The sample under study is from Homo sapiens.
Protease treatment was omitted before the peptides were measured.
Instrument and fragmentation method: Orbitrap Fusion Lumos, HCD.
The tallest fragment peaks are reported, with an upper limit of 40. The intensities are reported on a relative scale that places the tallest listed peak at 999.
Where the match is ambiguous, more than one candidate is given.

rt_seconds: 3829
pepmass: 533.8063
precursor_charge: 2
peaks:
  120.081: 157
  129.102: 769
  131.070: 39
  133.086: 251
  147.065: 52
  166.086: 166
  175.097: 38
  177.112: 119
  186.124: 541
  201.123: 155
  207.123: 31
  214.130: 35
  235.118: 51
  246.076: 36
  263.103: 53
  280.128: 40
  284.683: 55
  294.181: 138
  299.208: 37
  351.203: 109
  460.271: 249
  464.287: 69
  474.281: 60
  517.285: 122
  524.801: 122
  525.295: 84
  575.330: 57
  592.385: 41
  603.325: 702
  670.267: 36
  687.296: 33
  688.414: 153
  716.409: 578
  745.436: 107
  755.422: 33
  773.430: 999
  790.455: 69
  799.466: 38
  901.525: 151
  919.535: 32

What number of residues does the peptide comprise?
Length: 9 residues.

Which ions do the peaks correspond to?
y1 = 166.086, y2 = 294.181, y3 = 351.203, y4 = 464.287, b2 = 214.130, b4 = 474.281, b5 = 603.325, b6 = 716.409, b7 = 773.430, b8 = 901.525, b7-H2O = 755.422, a5 = 575.330, a6 = 688.414, a7 = 745.436, parent-H2O++ = 524.801, parent-NH3++ = 525.295, int. GK = 186.124, int. IGK = 299.208, imm F = 120.081

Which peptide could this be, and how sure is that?
GRFLEIGKF [99%]

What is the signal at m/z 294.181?
m/z 294.181 corresponds to y2, i.e. the last 2 residues (KF), charge 1+.